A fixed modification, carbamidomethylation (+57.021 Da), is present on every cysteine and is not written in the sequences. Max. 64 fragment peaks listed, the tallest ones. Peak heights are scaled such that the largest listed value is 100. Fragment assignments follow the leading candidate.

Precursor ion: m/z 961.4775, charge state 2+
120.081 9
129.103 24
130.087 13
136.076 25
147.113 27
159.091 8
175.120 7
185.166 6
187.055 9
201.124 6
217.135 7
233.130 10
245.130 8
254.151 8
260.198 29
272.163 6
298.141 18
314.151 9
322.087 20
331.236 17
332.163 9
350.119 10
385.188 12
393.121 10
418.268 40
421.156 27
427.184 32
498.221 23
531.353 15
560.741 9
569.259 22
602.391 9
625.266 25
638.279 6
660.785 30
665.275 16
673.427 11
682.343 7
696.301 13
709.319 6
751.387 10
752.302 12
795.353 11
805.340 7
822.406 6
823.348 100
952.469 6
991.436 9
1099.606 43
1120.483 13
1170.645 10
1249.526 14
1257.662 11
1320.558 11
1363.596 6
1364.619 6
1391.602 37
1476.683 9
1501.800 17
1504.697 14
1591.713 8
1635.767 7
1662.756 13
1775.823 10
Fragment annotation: no ion series assigned
Putative peptide: no confident match

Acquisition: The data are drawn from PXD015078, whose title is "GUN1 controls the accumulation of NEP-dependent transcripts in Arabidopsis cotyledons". The sample material stems from Arabidopsis thaliana. The sample: strain: Col-0; genotype: wild type; material: seedlings (cotyledons); treatment: none (no lincomycin); time: 6 days after sowing; extract: soluble protein fraction. Enzyme: trypsin. Instrument | Q Exactive.